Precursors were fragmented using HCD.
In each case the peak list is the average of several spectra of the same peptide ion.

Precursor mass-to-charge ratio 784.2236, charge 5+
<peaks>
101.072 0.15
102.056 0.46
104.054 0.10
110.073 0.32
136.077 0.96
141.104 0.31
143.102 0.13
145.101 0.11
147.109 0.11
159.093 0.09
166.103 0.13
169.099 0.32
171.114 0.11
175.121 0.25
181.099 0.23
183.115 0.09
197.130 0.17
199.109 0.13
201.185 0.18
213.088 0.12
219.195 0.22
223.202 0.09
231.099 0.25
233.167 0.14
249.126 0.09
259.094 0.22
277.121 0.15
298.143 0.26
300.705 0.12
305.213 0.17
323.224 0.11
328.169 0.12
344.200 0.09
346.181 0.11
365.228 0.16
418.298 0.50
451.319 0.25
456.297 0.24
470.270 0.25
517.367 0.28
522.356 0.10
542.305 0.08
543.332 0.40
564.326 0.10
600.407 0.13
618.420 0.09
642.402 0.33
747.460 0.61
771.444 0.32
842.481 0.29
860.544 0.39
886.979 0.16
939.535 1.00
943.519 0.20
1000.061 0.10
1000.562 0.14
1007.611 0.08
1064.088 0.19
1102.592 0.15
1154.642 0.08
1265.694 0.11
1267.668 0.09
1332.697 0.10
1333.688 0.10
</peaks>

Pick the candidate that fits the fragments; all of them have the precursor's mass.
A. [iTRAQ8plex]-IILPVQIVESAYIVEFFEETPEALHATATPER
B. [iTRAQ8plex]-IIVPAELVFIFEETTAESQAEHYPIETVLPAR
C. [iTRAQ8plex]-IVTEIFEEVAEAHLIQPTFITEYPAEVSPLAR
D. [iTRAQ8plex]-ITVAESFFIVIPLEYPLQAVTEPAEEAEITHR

C - [iTRAQ8plex]-IVTEIFEEVAEAHLIQPTFITEYPAEVSPLAR. Number of matched b and y ions: 2 for A, 3 for B, 21 for C and 4 for D.

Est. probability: 0.99
Ions assigned:
m/z 101.072: imm(Q)
m/z 102.056: imm(E)
m/z 110.073: imm(H)
m/z 136.077: imm(Y)
m/z 141.104: int. PA-CO
m/z 169.099: int. PA
m/z 171.114: int. VA
m/z 175.121: y1
m/z 181.099: int. PT-H2O
m/z 199.109: int. PT
m/z 213.088: int. TE-H2O
m/z 231.099: int. TE
m/z 249.126: int. TF
m/z 259.094: int. EE
m/z 277.121: int. FE
m/z 298.143: int. PAE
m/z 305.213: whole tag
m/z 328.169: int. PTF-H2O
m/z 346.181: int. PTF
m/z 418.298: b1
m/z 456.297: y4
m/z 470.270: y9++
m/z 517.367: b2
m/z 543.332: y5
m/z 600.407: b3-H2O
m/z 618.420: b3
m/z 642.402: y6
m/z 747.460: b4
m/z 771.444: y7
m/z 842.481: y8
m/z 860.544: b5
m/z 886.979: b13++
m/z 939.535: y9
m/z 943.519: b14++
m/z 1000.061: b15++
m/z 1000.562: b15++ 13C
m/z 1007.611: b6
m/z 1064.088: b16++
m/z 1102.592: y10
m/z 1154.642: b18-NH3++
m/z 1265.694: b8
m/z 1332.697: y12
m/z 1333.688: y12 13C